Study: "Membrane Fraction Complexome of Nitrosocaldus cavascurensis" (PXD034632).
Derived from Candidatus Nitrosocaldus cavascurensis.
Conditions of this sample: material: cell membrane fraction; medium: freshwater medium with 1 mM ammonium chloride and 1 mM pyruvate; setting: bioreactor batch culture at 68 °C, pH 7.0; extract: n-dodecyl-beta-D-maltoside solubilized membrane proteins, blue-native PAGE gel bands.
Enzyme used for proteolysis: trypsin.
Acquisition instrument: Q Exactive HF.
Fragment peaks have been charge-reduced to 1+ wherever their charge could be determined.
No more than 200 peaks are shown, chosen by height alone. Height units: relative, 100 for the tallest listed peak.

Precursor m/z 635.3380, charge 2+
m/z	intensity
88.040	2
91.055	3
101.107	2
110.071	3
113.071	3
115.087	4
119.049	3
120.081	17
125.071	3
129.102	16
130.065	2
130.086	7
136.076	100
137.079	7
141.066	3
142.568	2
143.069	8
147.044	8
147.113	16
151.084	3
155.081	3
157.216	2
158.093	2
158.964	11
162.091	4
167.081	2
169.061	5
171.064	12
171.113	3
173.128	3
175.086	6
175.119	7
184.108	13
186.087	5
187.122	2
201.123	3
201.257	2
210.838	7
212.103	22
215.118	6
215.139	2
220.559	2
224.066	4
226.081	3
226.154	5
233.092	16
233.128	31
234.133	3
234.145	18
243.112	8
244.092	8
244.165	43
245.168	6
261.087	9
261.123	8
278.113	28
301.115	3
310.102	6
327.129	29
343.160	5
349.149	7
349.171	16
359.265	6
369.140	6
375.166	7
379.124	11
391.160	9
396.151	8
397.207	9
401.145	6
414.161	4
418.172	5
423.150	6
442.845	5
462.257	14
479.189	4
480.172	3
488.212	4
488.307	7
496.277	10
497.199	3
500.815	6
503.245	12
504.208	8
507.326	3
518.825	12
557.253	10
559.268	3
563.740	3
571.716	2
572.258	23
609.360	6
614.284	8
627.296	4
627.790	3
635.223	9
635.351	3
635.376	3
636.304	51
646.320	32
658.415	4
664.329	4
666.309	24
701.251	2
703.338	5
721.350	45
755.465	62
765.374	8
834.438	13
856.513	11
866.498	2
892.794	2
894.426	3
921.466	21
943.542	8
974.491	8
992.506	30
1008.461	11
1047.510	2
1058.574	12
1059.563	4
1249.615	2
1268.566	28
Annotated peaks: 147.11 = y1 +K, 359.27 = y3 +VL, 488.31 = y4 +E, 658.42 = y6 +GI, 755.47 = y7 +P, 856.51 = y8 +T, 943.54 = y9 +S, 1058.57 = y10 +D, 212.10 = b2 +[+26.0157]-AN, 327.13 = b3 +D, 414.16 = b4 +S, 129.10 = y1-H2O, 130.09 = y1-NH3, 310.10 = b3-NH3, 396.15 = b4-H2O, 497.20 = b5-H2O, 184.11 = a2, 88.04 = D immonium, 101.11 = K immonium
Top hit: [+26.0157]-ANDSTPGIEVLK
Estimated confidence: 80%
Alternative assignments: none in contention
Measured neutral mass: 1268.661 Da